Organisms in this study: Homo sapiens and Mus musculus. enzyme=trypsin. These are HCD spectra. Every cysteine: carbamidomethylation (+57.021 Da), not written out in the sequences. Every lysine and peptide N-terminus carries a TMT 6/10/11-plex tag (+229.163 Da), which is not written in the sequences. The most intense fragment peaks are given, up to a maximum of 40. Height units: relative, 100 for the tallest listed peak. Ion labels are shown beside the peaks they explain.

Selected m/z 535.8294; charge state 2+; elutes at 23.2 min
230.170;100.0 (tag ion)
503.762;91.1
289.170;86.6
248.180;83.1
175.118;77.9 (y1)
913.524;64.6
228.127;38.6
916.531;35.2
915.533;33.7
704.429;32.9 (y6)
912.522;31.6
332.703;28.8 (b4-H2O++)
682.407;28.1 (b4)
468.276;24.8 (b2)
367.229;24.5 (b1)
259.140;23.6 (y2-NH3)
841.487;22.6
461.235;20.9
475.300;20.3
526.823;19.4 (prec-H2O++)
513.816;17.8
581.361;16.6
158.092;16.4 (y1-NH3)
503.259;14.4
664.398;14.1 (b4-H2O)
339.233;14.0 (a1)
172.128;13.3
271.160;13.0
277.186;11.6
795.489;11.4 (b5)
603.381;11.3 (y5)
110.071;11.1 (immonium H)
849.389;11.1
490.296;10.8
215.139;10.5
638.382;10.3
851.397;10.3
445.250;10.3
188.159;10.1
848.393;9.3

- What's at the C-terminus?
  R, arginine.

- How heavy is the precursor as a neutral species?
  Computed: 1069.644 Da. Method: (m/z − 1.00728) × 2.

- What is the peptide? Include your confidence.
  HTTLLTR
Probability: 0.95

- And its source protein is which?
  Vasopressin V1b receptor (AVPR1B, P47901, Homo sapiens), residues 376 to 382.